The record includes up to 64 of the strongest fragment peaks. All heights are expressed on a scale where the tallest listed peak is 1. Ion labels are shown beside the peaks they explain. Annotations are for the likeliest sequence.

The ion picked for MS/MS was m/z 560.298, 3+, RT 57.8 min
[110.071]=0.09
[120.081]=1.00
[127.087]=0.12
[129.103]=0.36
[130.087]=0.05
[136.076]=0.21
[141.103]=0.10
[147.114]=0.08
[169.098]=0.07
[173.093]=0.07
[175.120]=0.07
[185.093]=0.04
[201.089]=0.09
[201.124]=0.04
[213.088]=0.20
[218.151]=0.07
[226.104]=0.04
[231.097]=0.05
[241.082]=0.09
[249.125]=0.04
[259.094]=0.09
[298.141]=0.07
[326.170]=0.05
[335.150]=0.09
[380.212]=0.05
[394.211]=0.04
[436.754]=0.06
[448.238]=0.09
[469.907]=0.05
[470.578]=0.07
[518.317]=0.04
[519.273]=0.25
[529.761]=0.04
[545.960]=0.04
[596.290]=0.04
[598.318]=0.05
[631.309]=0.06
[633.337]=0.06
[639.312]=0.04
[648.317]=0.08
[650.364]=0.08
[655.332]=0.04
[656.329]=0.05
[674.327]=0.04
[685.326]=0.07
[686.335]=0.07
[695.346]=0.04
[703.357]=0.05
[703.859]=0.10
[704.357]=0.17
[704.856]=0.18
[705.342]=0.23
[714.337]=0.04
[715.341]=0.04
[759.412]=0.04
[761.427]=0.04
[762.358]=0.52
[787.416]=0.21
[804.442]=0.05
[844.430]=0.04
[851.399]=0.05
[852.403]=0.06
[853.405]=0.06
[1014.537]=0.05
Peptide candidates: none found

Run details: The study covers Anolis carolinensis and Pogona vitticeps. Experimental condition: material: back skin. Digest: trypsin. Acquisition: HCD on Orbitrap Exploris 480.